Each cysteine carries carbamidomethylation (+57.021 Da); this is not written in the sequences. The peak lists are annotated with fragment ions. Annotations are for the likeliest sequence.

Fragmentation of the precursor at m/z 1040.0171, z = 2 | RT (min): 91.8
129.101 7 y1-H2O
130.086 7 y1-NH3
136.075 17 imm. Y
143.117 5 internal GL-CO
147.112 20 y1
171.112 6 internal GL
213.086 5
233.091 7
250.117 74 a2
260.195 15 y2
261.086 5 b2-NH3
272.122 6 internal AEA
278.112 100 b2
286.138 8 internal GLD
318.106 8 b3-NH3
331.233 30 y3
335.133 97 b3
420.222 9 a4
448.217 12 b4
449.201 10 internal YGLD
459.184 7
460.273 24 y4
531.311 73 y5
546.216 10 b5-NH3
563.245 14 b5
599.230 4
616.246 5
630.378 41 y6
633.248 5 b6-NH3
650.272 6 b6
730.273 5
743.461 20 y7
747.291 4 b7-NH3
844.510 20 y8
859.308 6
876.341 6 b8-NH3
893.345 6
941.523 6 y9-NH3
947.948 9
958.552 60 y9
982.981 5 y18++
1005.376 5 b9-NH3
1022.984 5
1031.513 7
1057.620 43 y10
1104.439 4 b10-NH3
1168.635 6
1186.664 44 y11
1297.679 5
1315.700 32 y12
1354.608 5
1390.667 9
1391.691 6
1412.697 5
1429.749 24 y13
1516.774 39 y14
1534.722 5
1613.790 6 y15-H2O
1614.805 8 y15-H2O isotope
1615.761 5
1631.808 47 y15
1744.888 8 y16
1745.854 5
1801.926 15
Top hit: NYGLDSNEEVNTLVAEALK
Estimated probability: 99%
Monoisotopic mass: 2078.0168 Da
Error: +1.4 ppm
Explained intensity: 88%
From protein: UspA domain-containing protein (AXG93_2619s1040, A0A176VP92)
Position in protein: 74-92
Organism: Marchantia polymorpha

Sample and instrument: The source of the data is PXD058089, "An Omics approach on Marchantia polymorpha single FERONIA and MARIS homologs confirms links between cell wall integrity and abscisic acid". Taxon: Marchantia polymorpha. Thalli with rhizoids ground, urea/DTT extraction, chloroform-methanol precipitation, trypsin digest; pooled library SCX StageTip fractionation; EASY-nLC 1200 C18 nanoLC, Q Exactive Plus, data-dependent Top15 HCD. Digestion was done with trypsin. The spectra come from Q Exactive Plus, and fragmentation was by HCD.